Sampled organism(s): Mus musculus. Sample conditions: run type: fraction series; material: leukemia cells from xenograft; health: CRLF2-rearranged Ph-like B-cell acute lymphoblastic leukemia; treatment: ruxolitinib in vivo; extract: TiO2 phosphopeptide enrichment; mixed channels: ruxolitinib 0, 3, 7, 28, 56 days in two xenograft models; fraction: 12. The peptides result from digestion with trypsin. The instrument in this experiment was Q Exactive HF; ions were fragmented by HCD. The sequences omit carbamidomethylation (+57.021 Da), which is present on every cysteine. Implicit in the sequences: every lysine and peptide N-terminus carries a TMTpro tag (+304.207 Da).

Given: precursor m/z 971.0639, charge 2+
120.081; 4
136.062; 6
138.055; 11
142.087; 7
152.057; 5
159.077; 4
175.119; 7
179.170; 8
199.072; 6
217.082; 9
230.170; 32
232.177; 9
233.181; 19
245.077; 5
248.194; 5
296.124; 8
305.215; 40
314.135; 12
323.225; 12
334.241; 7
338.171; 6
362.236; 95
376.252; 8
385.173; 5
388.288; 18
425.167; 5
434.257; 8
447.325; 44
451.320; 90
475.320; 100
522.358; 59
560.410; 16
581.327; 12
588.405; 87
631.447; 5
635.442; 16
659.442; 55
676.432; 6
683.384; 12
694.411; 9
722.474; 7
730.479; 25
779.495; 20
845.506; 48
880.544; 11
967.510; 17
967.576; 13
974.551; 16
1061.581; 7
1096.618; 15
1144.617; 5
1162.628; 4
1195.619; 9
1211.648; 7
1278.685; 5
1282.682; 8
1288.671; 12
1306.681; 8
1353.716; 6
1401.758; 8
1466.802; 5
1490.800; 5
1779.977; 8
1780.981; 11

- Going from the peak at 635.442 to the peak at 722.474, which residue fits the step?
  Between the peaks lies a gap of 87.032, matching serine (S), for which the residue mass is 87.032.

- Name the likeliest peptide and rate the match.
  1) GILAADESTGSIAK 99%

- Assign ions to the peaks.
  * 159.077 = TG internal
* 199.072 = ES-H2O internal
* 217.082 = ES internal
* 245.077 = DE internal
* 305.215 = intact tag
* 334.241 = a1
* 362.236 = b1
* 447.325 = a2
* 451.320 = y1
* 475.320 = b2
* 522.358 = y2
* 560.410 = a3
* 588.405 = b3
* 631.447 = a4
* 635.442 = y3
* 659.442 = b4
* 722.474 = y4
* 730.479 = b5
* 779.495 = y5
* 845.506 = b6
* 880.544 = y6
* 967.576 = y7
* 974.551 = b7
* 1061.581 = b8
* 1096.618 = y8
* 1144.617 = b9-H2O
* 1162.628 = b9
* 1211.648 = y9
* 1278.685 = a11
* 1282.682 = y10
* 1288.671 = b11-H2O
* 1306.681 = b11
* 1353.716 = y11
* 1401.758 = b12-H2O
* 1466.802 = y12
* 1490.800 = b13

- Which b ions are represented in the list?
  b1, b2, b3, b4, b5, b6, b7, b8, b9, b11 and b13.

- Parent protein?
  Fructose-bisphosphate aldolase A (Aldoa, P05064), residues 29 to 42; the same sequence is also encoded elsewhere (other genes: 1).

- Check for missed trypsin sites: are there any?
  No, none.